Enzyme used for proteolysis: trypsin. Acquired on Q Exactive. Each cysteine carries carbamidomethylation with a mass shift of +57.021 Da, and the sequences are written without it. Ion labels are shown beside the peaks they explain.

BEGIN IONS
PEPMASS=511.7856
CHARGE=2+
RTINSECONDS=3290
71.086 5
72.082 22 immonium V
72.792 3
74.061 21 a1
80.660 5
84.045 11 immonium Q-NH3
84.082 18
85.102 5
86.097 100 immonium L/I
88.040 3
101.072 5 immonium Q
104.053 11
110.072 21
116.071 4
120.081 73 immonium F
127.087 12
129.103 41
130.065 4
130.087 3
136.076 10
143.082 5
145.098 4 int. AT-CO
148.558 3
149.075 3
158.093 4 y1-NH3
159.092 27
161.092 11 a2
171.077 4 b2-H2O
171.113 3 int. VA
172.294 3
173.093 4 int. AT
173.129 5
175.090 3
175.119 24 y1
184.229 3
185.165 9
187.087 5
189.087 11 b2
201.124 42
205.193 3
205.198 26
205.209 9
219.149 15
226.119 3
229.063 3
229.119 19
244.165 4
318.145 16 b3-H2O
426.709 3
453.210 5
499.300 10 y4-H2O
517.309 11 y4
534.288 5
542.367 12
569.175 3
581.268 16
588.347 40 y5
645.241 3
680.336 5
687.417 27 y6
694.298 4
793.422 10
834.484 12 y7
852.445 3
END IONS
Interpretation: TSFVATLQR
Reliability: confident
Calculated mass: 1021.5556 Da
Precursor error: +1.0 ppm
Matched intensity: 51%
Bonds covered: 5 of 8
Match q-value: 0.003
Precursor neutral mass: 1021.557 Da